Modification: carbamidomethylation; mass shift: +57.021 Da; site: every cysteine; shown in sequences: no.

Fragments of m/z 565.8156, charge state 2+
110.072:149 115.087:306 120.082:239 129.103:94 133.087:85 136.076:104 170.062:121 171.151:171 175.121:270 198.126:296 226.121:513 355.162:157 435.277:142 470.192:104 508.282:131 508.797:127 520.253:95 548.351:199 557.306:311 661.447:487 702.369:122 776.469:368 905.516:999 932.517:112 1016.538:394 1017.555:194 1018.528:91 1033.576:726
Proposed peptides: {"PQEDLLFLR": "confident, 99%"}
Molecular formula: C52H83N13O15; Monoisotopic mass: 1129.6132 Da; Backbone bonds with an ion: 7 of 8; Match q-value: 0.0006; Protein: Acetyl-CoA carboxylase 1 (ACACA, Q13085); Observed mass: 1129.617 Da; Peptide ends: one end was not made by the enzyme
Peak labels:
mz,ion
175.121,y1
435.277,y3
548.351,y4
661.447,y5
776.469,y6
905.516,y7
1033.576,y8
226.121,b2
355.162,b3
470.192,b4
1016.538,y8-NH3
508.282,y8-H2O++
198.126,a2
557.306,precursor-NH3++
120.082,F immonium

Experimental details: The analysed material came from Homo sapiens. Experimental condition: material: RNA pull-down eluate; treatment: bait: biotinylated antisense HILPS RNA (control). Protein cleavage by trypsin. The fragmentation method was HCD, and the measurements were made on Q Exactive.